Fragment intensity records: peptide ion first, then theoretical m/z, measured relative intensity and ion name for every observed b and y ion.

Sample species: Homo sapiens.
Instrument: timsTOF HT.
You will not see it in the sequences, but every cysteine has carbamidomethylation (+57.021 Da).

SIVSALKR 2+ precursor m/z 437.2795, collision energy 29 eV
303.214	38	y2
416.298	22	y3
487.335	17	y4
574.367	100	y5
673.436	53	y6

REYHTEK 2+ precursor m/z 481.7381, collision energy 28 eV
276.155	37	y2
286.151	38	b2
377.203	51	y3
449.214	99	b3
514.262	31	y4
586.273	100	b4
677.325	32	y5
687.321	31	b5
806.368	91	y6
816.363	68	b6

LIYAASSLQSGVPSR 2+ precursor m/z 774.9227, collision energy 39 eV
227.175	18	b2
359.204	100	y3
390.239	23	b3
458.272	10	y4
461.276	22	b4
515.294	7	y5
532.313	16	b5
602.326	39	y6
619.345	15	b6
706.377	10	b7
730.384	62	y7
819.461	14	b8
843.468	17	y8
930.500	16	y9
947.520	8	b9
1017.532	36	y10
1034.552	13	b10
1088.569	29	y11
1091.573	13	b11
1159.607	17	y12
1190.642	10	b12
1322.670	32	y13

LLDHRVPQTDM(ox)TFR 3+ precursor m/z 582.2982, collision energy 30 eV
227.175	59	b2
342.202	29	b3
423.235	76	y3
480.275	55	b8^2+
506.232	59	y8^2+
530.799	57	b9^2+
570.270	48	y4
588.312	54	b10^2+
633.817	52	y10^2+
635.362	48	b5
685.297	33	y5
702.346	61	y11^2+
734.431	39	b6
759.860	46	y12^2+
786.345	53	y6
816.402	100	y13^2+
959.542	25	b8
1011.456	25	y8
1060.590	57	b9

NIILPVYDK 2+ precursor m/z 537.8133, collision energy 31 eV
228.134	6	b2
262.140	3	y2
341.218	19	b3
425.203	62	y3
454.302	2	b4
524.271	14	y4
621.324	100	y5
734.408	49	y6
847.492	29	y7
960.576	3	y8

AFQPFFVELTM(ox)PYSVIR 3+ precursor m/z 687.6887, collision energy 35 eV
637.367	95	y5
734.420	100	y6
738.361	79	b6
881.455	77	y7
982.503	54	y8

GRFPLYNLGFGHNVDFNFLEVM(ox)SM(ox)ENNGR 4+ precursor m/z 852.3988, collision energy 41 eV
589.269	87	y5
823.336	58	y7
844.421	65	b15^2+
961.525	42	b8
970.372	57	y8
974.976	100	b17^2+
1048.510	72	b18^2+
1169.574	61	b20^2+
1198.483	51	y10

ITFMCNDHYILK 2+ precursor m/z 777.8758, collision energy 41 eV
362.207	70	b3
373.281	84	y3
536.344	41	y4
673.403	100	y5
902.473	50	y7
1019.407	42	b8
1062.504	62	y8
1182.471	54	b9
1193.544	70	y9
1340.613	39	y10
1441.660	64	y11

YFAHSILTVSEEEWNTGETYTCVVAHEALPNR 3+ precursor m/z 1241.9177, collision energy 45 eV
418.722	100	y7^2+
519.235	91	b4
570.336	44	y5
606.267	43	b5
633.325	97	y11^2+
699.378	52	y6
719.351	38	b6
832.435	47	b7
836.437	74	y7
907.474	34	y8
959.460	52	y17^2+
1119.583	38	b10
1346.601	61	y23^2+
1396.135	44	y24^2+
1446.659	44	y25^2+
1503.201	78	y26^2+
1506.711	59	b13

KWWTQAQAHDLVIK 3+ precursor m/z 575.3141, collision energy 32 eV
260.197	18	y2
315.182	15	b2
401.206	38	b6^2+
472.349	16	y4
497.788	20	y9^2+
501.261	14	b3
561.817	34	y10^2+
569.283	30	b9^2+
587.376	20	y5
602.309	20	b4
612.341	36	y11^2+
626.797	100	b10^2+
683.339	20	b11^2+
705.380	31	y12^2+
724.435	20	y6
730.367	10	b5
789.415	14	b13^2+
795.472	19	y7
798.420	12	y13^2+
801.404	11	b6
923.531	12	y8
929.463	12	b7
994.568	14	y9
1000.500	25	b8
1122.627	12	y10
1137.559	16	b9
1223.674	8	y11